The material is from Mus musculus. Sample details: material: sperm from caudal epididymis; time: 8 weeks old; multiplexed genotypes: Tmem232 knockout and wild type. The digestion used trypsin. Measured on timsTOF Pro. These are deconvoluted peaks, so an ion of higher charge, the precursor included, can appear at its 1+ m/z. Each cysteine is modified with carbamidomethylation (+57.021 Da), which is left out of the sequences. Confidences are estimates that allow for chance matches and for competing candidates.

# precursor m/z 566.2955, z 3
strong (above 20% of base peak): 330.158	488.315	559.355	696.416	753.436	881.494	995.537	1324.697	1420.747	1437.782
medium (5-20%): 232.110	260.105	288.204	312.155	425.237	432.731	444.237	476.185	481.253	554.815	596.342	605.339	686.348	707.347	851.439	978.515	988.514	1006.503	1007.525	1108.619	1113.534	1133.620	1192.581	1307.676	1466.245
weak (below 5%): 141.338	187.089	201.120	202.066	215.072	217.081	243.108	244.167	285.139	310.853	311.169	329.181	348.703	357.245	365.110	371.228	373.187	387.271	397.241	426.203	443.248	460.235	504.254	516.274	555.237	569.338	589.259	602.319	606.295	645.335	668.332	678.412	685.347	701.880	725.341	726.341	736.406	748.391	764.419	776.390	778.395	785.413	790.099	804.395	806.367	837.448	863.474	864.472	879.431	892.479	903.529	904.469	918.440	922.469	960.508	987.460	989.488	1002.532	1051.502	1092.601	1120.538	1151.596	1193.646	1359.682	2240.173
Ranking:
1. CVLDTINQGHATVIR (99%)
Modified residues: only the fixed ones
Formula: C71H121N23O23S
Monoisotopic mass: 1695.8726 Da
Precursor mass error: -4.7 ppm
Order not shown by the fragments: C1-V2, I14-R15
Peaks accounted for:
- internal-DT, 217.081
- a2, 232.110
- internal-NQ, 243.108
- b2, 260.105
- y2, 288.204
- internal-TIN-H2O, 311.169
- internal-TIN, 329.181
- b3, 373.187
- y3, 387.271
- internal-LDTI, 443.248
- y4, 488.315
- y10²⁺, 554.815
- y5, 559.355
- b5, 589.259
- y11²⁺, 605.339
- y6-H2O, 678.412
- y6, 696.416
- y7-NH3, 736.406
- y7, 753.436
- y8-H2O, 863.474
- y8-NH3, 864.472
- y8, 881.494
- y9-NH3, 978.515
- y9, 995.537
- y10, 1108.619
- y12-NH3, 1307.676
- y12, 1324.697
- y13-NH3, 1420.747
- y13, 1437.782